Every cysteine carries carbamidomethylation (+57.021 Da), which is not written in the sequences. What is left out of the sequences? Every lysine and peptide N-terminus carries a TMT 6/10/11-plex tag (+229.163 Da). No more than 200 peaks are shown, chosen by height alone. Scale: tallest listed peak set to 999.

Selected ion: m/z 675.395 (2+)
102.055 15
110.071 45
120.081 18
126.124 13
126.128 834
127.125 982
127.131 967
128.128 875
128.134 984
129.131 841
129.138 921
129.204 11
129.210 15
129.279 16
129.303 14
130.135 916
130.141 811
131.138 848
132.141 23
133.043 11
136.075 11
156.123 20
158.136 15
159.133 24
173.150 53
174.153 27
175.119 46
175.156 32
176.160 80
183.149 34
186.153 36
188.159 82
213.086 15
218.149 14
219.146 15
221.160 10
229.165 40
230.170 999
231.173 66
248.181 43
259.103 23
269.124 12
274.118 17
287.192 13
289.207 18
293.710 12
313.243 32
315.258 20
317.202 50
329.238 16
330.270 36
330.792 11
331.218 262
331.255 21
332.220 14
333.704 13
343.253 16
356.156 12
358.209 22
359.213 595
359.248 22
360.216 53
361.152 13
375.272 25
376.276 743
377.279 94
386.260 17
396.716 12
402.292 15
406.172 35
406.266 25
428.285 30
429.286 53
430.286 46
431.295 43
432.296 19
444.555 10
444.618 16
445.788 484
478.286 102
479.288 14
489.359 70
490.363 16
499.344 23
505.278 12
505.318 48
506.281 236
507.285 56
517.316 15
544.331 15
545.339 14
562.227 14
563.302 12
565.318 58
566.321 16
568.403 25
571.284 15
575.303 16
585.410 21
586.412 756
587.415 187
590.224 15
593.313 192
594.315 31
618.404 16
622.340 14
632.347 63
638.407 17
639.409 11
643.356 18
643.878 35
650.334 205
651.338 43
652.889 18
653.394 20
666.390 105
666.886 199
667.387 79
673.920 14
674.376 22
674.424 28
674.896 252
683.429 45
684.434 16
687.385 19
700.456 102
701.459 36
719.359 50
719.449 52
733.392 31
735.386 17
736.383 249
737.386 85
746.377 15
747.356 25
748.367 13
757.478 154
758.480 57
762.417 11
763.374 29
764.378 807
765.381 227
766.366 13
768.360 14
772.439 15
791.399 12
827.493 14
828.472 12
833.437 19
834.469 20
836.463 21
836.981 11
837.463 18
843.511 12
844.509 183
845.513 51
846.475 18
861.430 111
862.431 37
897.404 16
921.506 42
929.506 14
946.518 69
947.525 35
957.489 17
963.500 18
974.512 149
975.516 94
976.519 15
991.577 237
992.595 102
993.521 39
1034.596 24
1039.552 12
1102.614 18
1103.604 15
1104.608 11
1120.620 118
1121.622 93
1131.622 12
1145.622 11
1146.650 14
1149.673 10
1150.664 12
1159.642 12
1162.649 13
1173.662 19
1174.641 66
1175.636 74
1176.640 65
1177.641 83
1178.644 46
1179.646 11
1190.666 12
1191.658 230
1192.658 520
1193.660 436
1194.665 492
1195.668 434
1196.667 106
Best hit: EFSGNPIK (prob. 0.99)
Molecular formula: C56[13C]8H102N12[15N]2O17
Calculated mass: 1348.7756 Da
Matched intensity: 74%
Cleavages seen: 7 of 7
Explained peaks: intact tag = 230.170, reporter ion = 128.134, reporter ion = 127.125, reporter ion = 127.131, reporter ion = 129.138, reporter ion = 130.135, reporter ion = 128.128, reporter ion = 131.138, reporter ion = 129.131, reporter ion = 126.128, reporter ion = 130.141, b5+ = 764.378, y3+ = 586.412, y1+ = 376.276, b1+ = 359.213, a1+ = 331.218, a5+ = 736.383, y7+ = 991.577, b2+ = 506.281, b5+ isotope = 765.381, b4+ = 650.334, p-NH3++ = 666.886, b3+ = 593.313, y3+ isotope = 587.415, y6+ = 844.509, y5+ = 757.478, b7+ = 974.512, b6+ = 861.430, p-H2O++ = 666.390, a2+ = 478.286, y4+ = 700.456, b7+ isotope = 975.516, y1+ isotope = 377.279, a5+ isotope = 737.386, p-NH3++ isotope = 667.387, y2+ = 489.359, a7+ = 946.518, intact tag isotope = 231.173, a3+ = 565.318, y5+ isotope = 758.480, b2+ isotope = 507.285, b1+ isotope = 360.216, y6+ isotope = 845.513, y4-NH3+ = 683.429, b4+ isotope = 651.338, b6+ isotope = 862.431, y4+ isotope = 701.459, internal FSGN = 406.172, a7+ isotope = 947.525, b3+ isotope = 594.315, y3-H2O+ = 568.403, b5-NH3+ = 747.356, reporter ion isotope = 132.141, internal SGN = 259.103, y1-NH3+ = 359.248, a6+ = 833.437, immonium F = 120.081, b7-NH3+ = 957.489, b3-H2O+ = 575.303, a3+ isotope = 566.321, y2+ isotope = 490.363, y4-NH3+ isotope = 684.434, b7+ 2nd isotope = 976.519, immonium E = 102.055, a4+ = 622.340, a1+ isotope = 332.220, a2+ isotope = 479.288, reporter ion = 126.124, internal SGNP = 356.156, internal GNP = 269.124

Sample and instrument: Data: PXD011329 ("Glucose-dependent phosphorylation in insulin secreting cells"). The sample under study is from Rattus norvegicus. Sample conditions: strain: INS-1E; material: cell lysate; medium: Krebs-Ringer bicarbonate HEPES buffer; multiplexed conditions: high glucose 16.7 mM and low glucose 2.5 mM at 5, 30 and 60 min. Digestion protease: trypsin. The instrument used was LTQ Orbitrap Elite.